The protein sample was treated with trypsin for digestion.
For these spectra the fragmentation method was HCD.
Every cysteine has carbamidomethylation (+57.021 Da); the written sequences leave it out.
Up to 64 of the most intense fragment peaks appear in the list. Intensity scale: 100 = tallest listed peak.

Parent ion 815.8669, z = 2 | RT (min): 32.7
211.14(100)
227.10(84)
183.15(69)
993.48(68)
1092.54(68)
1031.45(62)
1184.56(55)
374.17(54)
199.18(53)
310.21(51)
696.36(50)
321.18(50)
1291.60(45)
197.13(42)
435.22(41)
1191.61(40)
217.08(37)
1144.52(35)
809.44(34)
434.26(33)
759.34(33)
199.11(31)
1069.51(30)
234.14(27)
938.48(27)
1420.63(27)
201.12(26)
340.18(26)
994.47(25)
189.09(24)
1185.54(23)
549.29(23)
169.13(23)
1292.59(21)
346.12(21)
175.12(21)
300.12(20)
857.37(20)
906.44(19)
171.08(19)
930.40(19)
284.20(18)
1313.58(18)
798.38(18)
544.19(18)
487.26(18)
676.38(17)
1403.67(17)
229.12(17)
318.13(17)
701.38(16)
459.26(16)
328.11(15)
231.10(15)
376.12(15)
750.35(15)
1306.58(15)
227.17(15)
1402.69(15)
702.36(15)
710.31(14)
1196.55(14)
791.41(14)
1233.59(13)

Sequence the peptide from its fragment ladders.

The precursor has m/z 815.8669 and charge 2+, which gives a neutral mass of 1629.719 Da.

Take water plus a proton (19.018) as the start and read the y series from the C-terminus:
y2 234.14: +215.12 = a gap (could be K + S, in either order)
y3 321.18: +87.04 = S
y4 434.26: +113.08 = L/I
y5 549.29: +115.03 = D
y6 696.36: +147.07 = F
y7 809.44: +113.08 = L/I
y8 938.48: +129.04 = E
y9 1069.51: +131.03 = M
y10 1184.56: +115.05 = D
y11 1313.58: +129.02 = E
The whole peptide (MH+) lies 317.15 above the last y ion, matching an unresolved gap

The b ladder begins at 1.007 (a proton) and is read from the N-terminus:
b2 217.08: +216.07 = a gap (could be D + T, or E + S, in either order)
b3 318.13: +101.05 = T

These singly charged ions give only part of the sequence: [216.07 Da]TEDMELFDLS[215.12 Da]. I and L are not distinguished.

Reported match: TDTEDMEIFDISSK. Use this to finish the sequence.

216.07: TD, 216.075 by calculation
215.12: SK, 215.127 by calculation
Calculated mass 1629.708 Da; observed 1629.719 Da.

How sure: near certain
Explained peaks:
| m/z | ion |
|---|---|
| 189.09 | a2 |
| 217.08 | b2 |
| 234.14 | y2 |
| 300.12 | b3-H2O |
| 318.13 | b3 |
| 321.18 | y3 |
| 328.11 | int(DTE-H2O) |
| 346.12 | int(DTE) |
| 374.17 | int(MEI) |
| 376.12 | int(EDM) |
| 434.26 | y4 |
| 544.19 | b5-H2O |
| 549.29 | y5 |
| 696.36 | y6 |
| 809.44 | y7 |
| 938.48 | y8 |
| 1069.51 | y9 |
| 1184.56 | y10 |
| 1313.58 | y11 |